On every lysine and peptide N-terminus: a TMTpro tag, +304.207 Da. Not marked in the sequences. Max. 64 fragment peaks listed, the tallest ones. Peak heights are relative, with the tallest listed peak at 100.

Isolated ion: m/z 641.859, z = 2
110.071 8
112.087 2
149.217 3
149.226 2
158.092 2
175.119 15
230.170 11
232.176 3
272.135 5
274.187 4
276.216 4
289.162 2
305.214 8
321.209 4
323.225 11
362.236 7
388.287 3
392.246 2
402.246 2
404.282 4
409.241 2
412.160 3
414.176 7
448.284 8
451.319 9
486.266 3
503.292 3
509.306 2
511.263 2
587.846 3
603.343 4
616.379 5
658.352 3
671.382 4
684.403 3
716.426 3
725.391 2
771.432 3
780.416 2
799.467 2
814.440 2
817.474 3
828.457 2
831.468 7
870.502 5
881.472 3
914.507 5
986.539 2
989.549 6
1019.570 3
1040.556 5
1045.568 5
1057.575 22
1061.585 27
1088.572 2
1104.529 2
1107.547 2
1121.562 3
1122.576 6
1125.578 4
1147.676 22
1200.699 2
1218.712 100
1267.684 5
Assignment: M(+15.99)NTLTLNR - very likely
Formula: C47[13C]7H96N14[15N]2O17S; Share of listed intensity explained: 17%; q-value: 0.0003; Source protein: Conserved oligomeric Golgi complex subunit 8 (Cog8, Q9JJA2); Position in protein: 147-154; Measured neutral mass: 1281.703 Da
Peak assignments:
immonium R-NH3: 112.09
y1-NH3: 158.09
y1: 175.12
y2-NH3: 272.14
y2: 289.16
tag ion: 305.21
y3: 402.25
y4-NH3: 486.27
y4: 503.29
b3-CH4SO: 603.34
y5: 616.38
b4-CH4SO: 716.43
y7-NH3: 814.44
b5-CH4SO: 817.47
y7: 831.47
b5: 881.47

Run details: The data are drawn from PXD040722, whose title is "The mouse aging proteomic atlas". organism=Mus musculus. Sample conditions: strain: C57BL/6J; genotype: wild type; mixed in run: ages 6, 15, 24 and 30 months. Digestion was done with trypsin. Spectrometer: Orbitrap Fusion Lumos.